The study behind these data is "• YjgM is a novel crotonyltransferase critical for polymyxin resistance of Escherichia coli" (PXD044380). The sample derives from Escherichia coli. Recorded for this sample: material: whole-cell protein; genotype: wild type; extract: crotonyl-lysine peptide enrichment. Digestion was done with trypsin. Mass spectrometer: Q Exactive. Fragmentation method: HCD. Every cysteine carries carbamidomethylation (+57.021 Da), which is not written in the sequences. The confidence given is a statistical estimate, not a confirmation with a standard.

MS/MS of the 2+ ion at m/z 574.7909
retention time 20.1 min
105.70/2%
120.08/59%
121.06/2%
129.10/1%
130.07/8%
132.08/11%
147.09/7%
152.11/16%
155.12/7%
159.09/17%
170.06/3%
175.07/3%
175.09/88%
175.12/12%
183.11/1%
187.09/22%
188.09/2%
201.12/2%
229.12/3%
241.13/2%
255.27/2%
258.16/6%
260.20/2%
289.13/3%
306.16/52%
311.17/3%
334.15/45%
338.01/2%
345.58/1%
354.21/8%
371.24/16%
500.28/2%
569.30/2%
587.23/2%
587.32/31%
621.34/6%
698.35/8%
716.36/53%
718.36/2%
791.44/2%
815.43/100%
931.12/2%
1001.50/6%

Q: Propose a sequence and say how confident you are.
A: FWVESEK[Crotonyl]R - firm, 99%

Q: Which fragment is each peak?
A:
- imm. F, 120.08
- imm. W, 159.09
- y(1), 175.12
- int VE-CO, 201.12
- int VE, 229.12
- a(2), 306.16
- b(2), 334.15
- y(2)-NH3, 354.21
- y(2), 371.24
- y(3), 500.28
- y(4)-H2O, 569.30
- y(4), 587.32
- y(5)-H2O, 698.35
- y(5), 716.36
- y(6), 815.43
- y(7), 1001.50

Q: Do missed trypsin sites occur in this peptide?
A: No missed sites.